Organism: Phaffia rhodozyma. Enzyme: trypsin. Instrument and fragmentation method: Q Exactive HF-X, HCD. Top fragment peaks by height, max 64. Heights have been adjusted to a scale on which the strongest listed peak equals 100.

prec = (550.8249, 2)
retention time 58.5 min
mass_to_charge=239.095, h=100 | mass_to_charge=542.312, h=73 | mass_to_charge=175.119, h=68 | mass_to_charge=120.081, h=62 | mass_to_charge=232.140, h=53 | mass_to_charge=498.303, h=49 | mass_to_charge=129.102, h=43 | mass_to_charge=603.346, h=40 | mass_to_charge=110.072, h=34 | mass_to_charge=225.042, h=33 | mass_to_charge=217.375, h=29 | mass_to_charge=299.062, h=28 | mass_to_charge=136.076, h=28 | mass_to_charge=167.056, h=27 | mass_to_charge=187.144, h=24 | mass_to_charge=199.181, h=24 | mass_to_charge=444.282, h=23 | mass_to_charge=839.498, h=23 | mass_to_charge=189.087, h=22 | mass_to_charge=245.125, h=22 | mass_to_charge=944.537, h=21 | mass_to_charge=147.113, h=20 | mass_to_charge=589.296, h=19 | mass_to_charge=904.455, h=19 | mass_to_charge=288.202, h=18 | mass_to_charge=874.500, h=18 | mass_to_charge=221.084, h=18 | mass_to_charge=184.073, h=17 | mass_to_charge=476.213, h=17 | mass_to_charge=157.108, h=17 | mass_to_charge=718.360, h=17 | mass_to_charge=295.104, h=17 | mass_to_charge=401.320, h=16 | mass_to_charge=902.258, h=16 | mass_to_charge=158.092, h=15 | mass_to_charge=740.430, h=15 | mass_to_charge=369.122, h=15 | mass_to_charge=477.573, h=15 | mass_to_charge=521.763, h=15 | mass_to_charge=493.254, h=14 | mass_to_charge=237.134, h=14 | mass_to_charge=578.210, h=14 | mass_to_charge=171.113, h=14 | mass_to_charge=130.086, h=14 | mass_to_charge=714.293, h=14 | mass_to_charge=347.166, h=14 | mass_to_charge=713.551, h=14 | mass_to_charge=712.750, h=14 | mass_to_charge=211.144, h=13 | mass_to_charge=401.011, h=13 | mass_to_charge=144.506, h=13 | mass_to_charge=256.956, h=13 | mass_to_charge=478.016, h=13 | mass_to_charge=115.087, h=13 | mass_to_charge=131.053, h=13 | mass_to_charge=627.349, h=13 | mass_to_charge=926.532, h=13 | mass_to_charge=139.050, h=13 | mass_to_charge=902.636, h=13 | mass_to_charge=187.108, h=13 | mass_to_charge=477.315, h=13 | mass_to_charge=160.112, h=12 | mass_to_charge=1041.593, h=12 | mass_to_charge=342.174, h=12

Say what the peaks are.
175.119 = y1 +R; 603.346 = y5; 944.537 = y8 +LID; 498.303 = b4; 627.349 = b5 +E; 740.430 = b6 +L; 839.498 = b7 +V; 926.532 = b8 +S; 157.108 = y1-H2O; 158.092 = y1-NH3; 245.125 = y2-NH3; 542.312 = prec-NH3++

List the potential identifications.
#1 RLIDELVSR - 99%

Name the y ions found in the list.
y1, y5 and y8.